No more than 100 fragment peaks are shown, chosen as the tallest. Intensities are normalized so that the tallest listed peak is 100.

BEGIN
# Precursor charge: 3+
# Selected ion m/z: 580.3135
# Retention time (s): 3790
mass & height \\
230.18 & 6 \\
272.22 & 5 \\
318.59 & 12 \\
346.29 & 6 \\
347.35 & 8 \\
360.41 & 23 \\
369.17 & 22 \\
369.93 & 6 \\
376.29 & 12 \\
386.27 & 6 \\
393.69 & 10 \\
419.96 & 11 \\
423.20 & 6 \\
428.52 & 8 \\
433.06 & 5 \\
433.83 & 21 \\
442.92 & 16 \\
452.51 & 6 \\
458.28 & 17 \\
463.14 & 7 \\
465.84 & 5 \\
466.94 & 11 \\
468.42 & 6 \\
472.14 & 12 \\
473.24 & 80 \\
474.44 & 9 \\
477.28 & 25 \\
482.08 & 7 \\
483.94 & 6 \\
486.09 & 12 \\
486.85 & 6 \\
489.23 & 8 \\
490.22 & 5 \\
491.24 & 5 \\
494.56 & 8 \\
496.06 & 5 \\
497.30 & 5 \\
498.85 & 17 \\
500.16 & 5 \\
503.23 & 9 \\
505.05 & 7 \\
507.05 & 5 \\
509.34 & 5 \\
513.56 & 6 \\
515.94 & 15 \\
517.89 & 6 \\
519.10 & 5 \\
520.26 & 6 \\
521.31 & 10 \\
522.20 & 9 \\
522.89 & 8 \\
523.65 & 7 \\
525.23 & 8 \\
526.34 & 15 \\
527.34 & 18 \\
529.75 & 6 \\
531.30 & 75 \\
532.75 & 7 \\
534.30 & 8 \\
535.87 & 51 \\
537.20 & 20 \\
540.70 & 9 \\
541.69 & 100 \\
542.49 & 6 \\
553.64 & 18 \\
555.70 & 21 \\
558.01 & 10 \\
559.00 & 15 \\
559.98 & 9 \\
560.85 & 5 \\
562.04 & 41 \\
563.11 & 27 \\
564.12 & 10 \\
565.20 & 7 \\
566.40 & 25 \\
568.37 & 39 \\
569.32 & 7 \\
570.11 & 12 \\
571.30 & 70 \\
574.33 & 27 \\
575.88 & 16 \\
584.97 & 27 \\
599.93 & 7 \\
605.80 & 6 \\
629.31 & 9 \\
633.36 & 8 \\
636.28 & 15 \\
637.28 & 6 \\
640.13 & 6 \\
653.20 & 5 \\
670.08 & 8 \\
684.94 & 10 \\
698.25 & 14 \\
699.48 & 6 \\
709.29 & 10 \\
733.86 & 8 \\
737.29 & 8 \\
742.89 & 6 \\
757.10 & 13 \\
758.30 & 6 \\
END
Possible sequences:
1. [TMT6plex]-GVLHTFSQS[Phospho]PK[TMT6plex] (confidence 60%)
2. [TMT6plex]-GVLHTFS[Phospho]QSPK[TMT6plex] (confidence 35%)
Protein match: Transcriptional repressor p66 alpha (Gatad2a, Q8CHY6)
Protein positions: 537-547
Measured neutral mass: 1737.919 Da
Annotated peaks, taking the likeliest candidate: 376.29 y1 | 473.24 y2 | 640.13 y3 | 386.27 b2 | 636.28 b4 | 737.29 b5 | 369.17 b5 2+ | 442.92 b6 2+ | 486.09 b7 2+ | 584.97 b9-H3PO4 2+ | 633.36 b10-H3PO4 2+ | 474.44 y2 13C | 637.28 b4 13C

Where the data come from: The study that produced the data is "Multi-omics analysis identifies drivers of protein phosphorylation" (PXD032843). The biological material was derived from Mus musculus. Experimental condition: strain: Collaborative Cross strains (mixed in multiplex); material: liver; treatment: fasted 6 hours; extract: Fe-NTA phosphopeptide enrichment; multiplexed samples: male and female mice of 58 Collaborative Cross strains plus pooled reference. For digestion, trypsin was used. Dissociation method: CID. Expect fragment mass errors of up to 0.5 m/z.